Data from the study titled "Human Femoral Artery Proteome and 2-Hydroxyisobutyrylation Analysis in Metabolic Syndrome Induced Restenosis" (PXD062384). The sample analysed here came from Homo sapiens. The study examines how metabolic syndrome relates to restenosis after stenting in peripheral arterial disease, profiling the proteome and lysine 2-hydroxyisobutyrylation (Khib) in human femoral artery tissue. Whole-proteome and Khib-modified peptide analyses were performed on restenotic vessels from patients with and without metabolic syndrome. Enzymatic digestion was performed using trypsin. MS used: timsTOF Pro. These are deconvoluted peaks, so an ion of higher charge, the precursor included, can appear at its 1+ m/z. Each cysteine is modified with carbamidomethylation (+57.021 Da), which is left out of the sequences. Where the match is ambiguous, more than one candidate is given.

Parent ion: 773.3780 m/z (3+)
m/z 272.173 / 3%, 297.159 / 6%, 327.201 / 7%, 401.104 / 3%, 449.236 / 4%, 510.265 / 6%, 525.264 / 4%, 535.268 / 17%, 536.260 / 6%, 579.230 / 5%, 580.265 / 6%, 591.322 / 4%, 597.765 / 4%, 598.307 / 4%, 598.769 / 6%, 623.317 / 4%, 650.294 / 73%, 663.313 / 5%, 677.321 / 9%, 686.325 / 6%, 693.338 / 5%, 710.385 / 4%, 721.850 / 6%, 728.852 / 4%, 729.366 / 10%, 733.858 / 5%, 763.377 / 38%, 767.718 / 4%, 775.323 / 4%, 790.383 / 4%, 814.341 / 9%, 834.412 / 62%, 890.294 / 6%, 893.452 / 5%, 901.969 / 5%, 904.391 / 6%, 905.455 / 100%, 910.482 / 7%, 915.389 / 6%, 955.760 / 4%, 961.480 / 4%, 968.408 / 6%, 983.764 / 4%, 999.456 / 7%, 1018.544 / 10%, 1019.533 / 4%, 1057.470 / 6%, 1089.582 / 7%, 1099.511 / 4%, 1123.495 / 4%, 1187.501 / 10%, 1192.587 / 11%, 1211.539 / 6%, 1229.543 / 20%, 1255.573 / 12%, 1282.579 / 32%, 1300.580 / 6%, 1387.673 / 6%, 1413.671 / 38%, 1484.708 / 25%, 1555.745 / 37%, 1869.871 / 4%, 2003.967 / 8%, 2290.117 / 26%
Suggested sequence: DKAPGQLECETAIAALN(+0.98)SCLR
Certainty: 0.90
Lower-ranked matches: nothing close
Mods: deamidation on N17
Error: +3.4 ppm
Taxon: Homo sapiens
Order not fixed by the main ion series: D1-A3, P4-L7, E8-C9, E10-T11, S18-R21
Peak identities:
297.159: b3-H2O
327.201: AIAA internal
525.264: PGQLE internal
535.268: y4
580.265: b6-NH3
650.294: y5
710.385: b7
733.858: b14-H2O(2+)
763.377: y6
834.412: y7
905.455: y8
999.456: b9
1018.544: y9
1089.582: y10
1211.539: b11-H2O
1229.543: b11
1282.579: b12-H2O
1300.580: b12
1413.671: b13
1484.708: b14
1555.745: b15
2003.967: y18